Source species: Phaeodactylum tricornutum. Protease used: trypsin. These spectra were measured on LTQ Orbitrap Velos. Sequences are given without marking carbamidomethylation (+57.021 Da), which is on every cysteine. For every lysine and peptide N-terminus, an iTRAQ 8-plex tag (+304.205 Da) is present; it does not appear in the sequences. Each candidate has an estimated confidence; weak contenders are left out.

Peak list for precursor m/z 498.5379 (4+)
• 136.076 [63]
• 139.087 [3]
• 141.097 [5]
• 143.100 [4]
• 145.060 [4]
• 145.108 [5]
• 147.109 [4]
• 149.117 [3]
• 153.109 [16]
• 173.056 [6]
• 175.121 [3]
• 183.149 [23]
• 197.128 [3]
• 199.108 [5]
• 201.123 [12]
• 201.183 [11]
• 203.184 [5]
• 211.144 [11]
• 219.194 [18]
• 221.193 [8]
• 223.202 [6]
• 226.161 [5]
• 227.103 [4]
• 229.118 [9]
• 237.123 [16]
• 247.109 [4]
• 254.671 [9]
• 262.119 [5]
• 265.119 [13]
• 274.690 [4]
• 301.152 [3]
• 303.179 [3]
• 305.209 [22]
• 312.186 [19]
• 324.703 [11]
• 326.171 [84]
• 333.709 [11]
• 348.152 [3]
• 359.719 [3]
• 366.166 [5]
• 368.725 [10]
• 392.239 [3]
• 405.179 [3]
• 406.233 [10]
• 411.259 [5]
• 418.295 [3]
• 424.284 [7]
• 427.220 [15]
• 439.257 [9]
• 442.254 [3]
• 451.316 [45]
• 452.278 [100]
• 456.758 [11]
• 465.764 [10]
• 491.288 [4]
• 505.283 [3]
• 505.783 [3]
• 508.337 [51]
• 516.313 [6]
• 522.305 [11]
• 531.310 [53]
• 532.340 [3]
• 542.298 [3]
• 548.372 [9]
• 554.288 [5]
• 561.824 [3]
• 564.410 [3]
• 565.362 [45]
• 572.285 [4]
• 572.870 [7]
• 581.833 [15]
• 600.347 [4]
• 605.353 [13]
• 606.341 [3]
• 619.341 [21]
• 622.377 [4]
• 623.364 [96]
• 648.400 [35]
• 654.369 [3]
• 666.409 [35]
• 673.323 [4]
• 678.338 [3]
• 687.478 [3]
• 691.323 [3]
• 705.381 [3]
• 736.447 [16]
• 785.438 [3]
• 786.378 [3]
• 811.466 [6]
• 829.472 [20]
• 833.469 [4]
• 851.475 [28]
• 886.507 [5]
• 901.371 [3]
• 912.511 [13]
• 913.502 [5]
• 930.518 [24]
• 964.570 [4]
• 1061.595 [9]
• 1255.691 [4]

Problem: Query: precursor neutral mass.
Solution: (m/z − 1.00728) × 4 = 1990.122 Da.

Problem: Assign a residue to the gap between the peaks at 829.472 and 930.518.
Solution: A difference of 101.046 is observed; it matches threonine (T), residue mass 101.048.

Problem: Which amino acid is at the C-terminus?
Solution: Lysine, symbol K.

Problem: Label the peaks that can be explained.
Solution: 451.316 y1 +K | 226.161 y1²⁺ | 508.337 y2 +G | 254.671 y2²⁺ | 623.364 y3 +N(deam) | 312.186 y3²⁺ | 736.447 y4 +L | 368.725 y4²⁺ | 851.475 y5 +D | 531.310 y7²⁺ +PL | 581.833 y8²⁺ +T | 452.278 b1 +F | 565.362 b2 +I | 666.409 b3 +T | 829.472 b4 +Y | 930.518 b5 +T | 1255.691 b8 +PLD | 605.353 y3-H2O | 606.341 y3-NH3 | 833.469 y5-H2O | 522.305 y7-H2O²⁺ | 705.381 y10-NH3²⁺ | 648.400 b3-H2O | 811.466 b4-H2O | 912.511 b5-H2O | 424.284 a1 | 145.060 internal-N(deam)G-CO | 173.056 internal-N(deam)G | 183.149 internal-PL-CO | 199.108 internal-TP | 201.123 internal-LD-CO | 211.144 internal-PL | 229.118 internal-LD | 237.123 internal-TY-CO | 265.119 internal-TY | 326.171 internal-PLD | 348.152 internal-TYT-H2O | 366.166 internal-TYT | 427.220 internal-TPLD | 136.076 Y immonium | 305.209 whole tag

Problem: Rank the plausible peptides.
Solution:
* FITYTPLDLN(deam)GK (confidence 99%)